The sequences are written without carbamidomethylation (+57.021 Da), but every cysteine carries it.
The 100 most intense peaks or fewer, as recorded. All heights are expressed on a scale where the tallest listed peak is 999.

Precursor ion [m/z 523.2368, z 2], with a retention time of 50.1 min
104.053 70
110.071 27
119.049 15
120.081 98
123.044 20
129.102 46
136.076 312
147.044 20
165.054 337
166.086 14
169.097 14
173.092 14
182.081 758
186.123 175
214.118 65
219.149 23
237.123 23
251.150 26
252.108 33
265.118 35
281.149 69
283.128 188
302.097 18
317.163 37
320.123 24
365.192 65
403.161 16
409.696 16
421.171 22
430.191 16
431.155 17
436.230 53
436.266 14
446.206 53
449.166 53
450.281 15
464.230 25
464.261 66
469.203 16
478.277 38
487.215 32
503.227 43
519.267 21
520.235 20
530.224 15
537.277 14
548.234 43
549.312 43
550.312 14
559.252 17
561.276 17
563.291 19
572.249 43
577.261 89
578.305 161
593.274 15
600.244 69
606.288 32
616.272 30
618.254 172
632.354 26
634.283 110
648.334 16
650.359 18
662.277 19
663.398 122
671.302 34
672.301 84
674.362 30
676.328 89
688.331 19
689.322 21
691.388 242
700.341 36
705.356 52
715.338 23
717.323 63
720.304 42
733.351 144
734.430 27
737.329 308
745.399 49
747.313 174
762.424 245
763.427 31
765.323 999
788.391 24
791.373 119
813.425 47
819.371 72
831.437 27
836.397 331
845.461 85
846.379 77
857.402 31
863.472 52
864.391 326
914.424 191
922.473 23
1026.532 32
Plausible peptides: {"MGKEGDFVY": "secure"}
Calculated mass: 1044.4586 Da
Precursor error: +0.4 ppm
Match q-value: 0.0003
Protein match: SAM and SH3 domain-containing protein 1 (SASH1, O94885)
Precursor neutral mass: 1044.459 Da
Order not shown by the fragments: none
Peak assignments: 182.081 [y1], 281.149 [y2], 857.402 [y7], 914.424 [y8], 317.163 [b3], 446.206 [b4], 503.227 [b5], 618.254 [b6], 765.323 [b7], 864.391 [b8], 600.244 [b6-18], 747.313 [b7-18], 846.379 [b8-18], 737.329 [a7], 836.397 [a8], 186.123 [int. GK], 302.097 [int. EGD], 320.123 [int. GDF], 430.191 [int. KEGD], 449.166 [int. EGDF], 104.053 [imm M], 120.081 [imm F], 136.076 [imm Y]
Likely interfering peptide: NVIHNLATY [z=2] - 214.118 [b2], 283.128 [y2], 464.261 [b4], 578.305 [b5], 691.388 [b6], 762.424 [b7], 831.437 [y7], 863.472 [b8]

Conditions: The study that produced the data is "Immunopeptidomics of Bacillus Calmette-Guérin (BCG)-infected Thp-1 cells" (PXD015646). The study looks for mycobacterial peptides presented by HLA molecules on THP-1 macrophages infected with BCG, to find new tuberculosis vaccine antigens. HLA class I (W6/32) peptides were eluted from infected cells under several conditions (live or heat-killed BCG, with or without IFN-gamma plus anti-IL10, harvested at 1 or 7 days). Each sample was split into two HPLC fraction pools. The sample: organism: Homo sapiens infected with Mycobacterium bovis BCG; strain: THP-1; material: macrophage-like cells (PMA-differentiated); treatment: infection with BCG-GFP; extract: HLA class I-bound peptides (W6/32 immunoprecipitation); fraction: pooled odd HPLC fractions. No protease was used to prepare these peptides. Measurements were performed with Orbitrap Fusion Lumos as the instrument.